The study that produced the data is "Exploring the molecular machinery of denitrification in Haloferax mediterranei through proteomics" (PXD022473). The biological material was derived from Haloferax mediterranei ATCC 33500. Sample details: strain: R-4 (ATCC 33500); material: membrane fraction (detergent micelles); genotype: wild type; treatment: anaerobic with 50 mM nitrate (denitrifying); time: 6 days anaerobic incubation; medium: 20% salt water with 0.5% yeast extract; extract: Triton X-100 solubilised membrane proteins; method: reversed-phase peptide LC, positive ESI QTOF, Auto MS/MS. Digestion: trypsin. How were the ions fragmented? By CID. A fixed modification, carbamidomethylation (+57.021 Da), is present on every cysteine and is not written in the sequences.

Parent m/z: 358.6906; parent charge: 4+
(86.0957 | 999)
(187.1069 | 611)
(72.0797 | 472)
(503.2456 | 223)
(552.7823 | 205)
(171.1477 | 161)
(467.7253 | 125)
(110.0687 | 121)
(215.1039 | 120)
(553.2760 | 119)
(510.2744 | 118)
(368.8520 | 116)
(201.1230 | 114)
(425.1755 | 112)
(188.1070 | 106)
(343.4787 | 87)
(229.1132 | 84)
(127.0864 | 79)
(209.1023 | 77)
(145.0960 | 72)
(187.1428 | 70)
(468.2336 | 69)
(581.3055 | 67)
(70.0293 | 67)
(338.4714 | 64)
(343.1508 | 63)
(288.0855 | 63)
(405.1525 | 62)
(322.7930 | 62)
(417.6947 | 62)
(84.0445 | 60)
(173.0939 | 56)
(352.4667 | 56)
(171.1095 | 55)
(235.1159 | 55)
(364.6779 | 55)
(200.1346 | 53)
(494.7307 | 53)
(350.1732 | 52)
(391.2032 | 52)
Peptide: IDVVATDHAPHTR - probable, 90%
PTMs: none
Formula: C61H98N20O20
Theoretical neutral mass: 1430.7266 Da
Explained intensity: 55%
Backbone bonds with an ion: 6 of 12
Protein match: Dihydroorotase (pyrC, I3R5S7)
Observed mass: 1430.733 Da
Residues the ladder does not order: I1-D2, T6-H8, P10-R13
Peak annotations: 72.0797 [imm. V], 86.0957 [imm. L/I], 110.0687 [imm. H], 201.1230 [a2], 209.1023 [int. HA], 229.1132 [b2], 235.1159 [int. PH], 368.8520 [y10³⁺], 425.1755 [int. ATDH], 467.7253 [y8²⁺], 494.7307 [y9-NH3²⁺], 503.2456 [y9²⁺], 510.2744 [y4], 552.7823 [y10²⁺], 581.3055 [y5]